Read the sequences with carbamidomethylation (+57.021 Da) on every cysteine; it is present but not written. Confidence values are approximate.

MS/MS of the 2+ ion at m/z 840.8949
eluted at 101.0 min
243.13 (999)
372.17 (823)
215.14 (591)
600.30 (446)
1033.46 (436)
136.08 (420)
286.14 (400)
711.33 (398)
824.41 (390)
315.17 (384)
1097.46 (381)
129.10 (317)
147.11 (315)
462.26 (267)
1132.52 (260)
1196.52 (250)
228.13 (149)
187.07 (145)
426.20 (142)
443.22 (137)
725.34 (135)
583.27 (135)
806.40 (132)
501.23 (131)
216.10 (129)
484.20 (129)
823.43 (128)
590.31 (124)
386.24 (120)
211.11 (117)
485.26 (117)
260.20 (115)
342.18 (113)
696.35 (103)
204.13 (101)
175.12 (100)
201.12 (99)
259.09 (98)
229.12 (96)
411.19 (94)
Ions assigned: [(147.11, "y1"), (260.20, "y2"), (462.26, "y4"), (590.31, "y5"), (1097.46, "y9"), (1196.52, "y10"), (243.13, "b2"), (372.17, "b3"), (485.26, "b4"), (129.10, "y1-H2O"), (1033.46, "y9-CH4SO"), (1132.52, "y10-CH4SO"), (215.14, "a2"), (201.12, "internal DL-CO"), (216.10, "internal QS"), (229.12, "internal DL"), (259.09, "internal EE")]
Sequence: LEELVNDM(ox)MQSDLK
How sure: weak
Next best: LEELVNDMM(ox)QSDLK (very weak)

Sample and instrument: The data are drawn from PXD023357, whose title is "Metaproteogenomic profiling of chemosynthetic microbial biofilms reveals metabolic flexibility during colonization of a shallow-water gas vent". Recorded for this sample: organism: microbial mat metagenome (Epsilon- and Gammaproteobacteria); material: filamentous microbial biofilm; setting: shallow-water marine gas vent, about 3 m depth; extract: total protein, Laemmli buffer and urea, in-gel trypsin digest; method: label-free nanoLC-MS/MS, C18, Q Exactive HF, data-dependent acquisition. Digestion enzyme: trypsin.